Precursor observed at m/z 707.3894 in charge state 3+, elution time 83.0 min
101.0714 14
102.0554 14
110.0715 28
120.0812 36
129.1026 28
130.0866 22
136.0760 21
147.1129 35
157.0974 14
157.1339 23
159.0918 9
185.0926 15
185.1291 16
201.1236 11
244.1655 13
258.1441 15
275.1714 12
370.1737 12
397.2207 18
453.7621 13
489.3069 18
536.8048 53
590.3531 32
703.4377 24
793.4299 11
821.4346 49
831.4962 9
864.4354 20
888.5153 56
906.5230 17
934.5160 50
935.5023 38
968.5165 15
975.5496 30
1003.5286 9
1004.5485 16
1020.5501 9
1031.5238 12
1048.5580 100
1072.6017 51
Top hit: LAGERFFINPSGQITTLQK (confident, 99%)
Modified residues: none
Elemental formula: C96H154N26O28
Calculated mass: 2119.1426 Da
Cleavages seen: 12 of 18
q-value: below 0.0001
Annotation: imm. Q 101.0714 | imm. E 102.0554 | imm. F 120.0812 | y(1)-H2O 129.1026 | y(1)-NH3 130.0866 | y(1) 147.1129 | int. PS-CO 157.0974 | a(2) 157.1339 | int. PS 185.0926 | b(2) 185.1291 | y(2)-NH3 258.1441 | y(2) 275.1714 | int. PSGQ 370.1737 | y(4) 489.3069 | y(10)²⁺ 536.8048 | y(5) 590.3531 | y(6) 703.4377 | b(7) 821.4346 | y(7) 831.4962 | y(8) 888.5153 | a(8) 906.5230 | b(8) 934.5160 | y(17)²⁺ 968.5165 | y(9) 975.5496 | b(9)-NH3 1031.5238 | b(9) 1048.5580 | y(10) 1072.6017

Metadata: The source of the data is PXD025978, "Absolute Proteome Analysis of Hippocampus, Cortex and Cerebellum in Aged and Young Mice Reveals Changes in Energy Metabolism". Sample source (organism): Mus musculus. Conditions of this sample: strain: C57BL/10J; extract: SDS lysate, MED FASP LysC and trypsin digest. Digestion of the proteins employed trypsin. These are HCD spectra acquired on Q Exactive HF.